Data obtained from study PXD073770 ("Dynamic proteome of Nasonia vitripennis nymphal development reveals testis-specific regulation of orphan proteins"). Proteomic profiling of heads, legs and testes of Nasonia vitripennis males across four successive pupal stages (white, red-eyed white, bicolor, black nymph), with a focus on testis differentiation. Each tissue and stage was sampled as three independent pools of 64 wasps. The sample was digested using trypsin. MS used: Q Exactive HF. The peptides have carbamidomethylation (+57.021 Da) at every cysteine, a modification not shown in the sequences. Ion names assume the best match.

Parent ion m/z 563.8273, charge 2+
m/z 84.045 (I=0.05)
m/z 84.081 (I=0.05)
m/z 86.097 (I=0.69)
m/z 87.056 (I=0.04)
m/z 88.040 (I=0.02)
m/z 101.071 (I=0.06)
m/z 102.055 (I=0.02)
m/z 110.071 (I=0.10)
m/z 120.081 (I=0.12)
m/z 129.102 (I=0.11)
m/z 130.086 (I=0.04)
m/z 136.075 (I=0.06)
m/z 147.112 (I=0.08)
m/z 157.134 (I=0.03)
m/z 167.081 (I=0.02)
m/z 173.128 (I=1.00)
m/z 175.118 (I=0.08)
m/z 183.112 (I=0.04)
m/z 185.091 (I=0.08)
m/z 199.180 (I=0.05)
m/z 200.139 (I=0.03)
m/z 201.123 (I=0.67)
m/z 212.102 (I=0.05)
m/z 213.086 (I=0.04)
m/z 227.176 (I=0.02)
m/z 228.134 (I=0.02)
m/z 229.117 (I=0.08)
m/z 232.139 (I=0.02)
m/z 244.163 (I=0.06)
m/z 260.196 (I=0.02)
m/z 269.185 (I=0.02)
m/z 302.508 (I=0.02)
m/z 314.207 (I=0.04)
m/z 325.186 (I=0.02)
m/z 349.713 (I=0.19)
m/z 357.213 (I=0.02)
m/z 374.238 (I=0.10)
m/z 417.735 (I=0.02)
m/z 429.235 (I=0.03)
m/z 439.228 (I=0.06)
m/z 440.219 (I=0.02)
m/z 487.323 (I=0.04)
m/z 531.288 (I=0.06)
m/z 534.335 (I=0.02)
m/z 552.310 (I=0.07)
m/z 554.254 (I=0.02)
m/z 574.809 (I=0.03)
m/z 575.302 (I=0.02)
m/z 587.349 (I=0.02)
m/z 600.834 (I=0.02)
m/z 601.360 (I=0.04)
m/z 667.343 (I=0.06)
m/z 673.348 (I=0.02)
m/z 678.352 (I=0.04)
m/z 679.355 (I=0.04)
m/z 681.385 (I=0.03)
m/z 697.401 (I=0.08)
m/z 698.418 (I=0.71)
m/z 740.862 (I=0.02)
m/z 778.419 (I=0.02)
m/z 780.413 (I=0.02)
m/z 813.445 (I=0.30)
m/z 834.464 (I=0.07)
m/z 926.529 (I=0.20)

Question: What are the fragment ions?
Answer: 173.128 -> a2, 698.418 -> y6, 86.097 -> immonium L/I, 201.123 -> b2, 813.445 -> y7, 926.529 -> y8, 349.713 -> y6^2, 129.102 -> y1-H2O, 374.238 -> y3, 229.117 -> int. ID, 147.112 -> y1, 185.091 -> int. DP-CO, 552.310 -> int. PNLNI, 439.228 -> int. PNLN, 212.102 -> int. PN, 199.180 -> int. LI-CO, 84.081 -> immonium K-NH3, 314.207 -> b3, 87.056 -> immonium N, 213.086 -> int. DP, 601.360 -> y5, 130.086 -> y1-NH3, 487.323 -> y4, 183.112 -> b2-H2O, 429.235 -> b4, 681.385 -> y6-NH3, 200.139 -> int. NL-CO, 260.196 -> y2, 228.134 -> int. NL, 88.040 -> immonium D, 357.213 -> y3-NH3, 227.176 -> int. LI, 325.186 -> int. PNL

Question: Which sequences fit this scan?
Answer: SLIDPNLNIK
Posterior probability: 0.99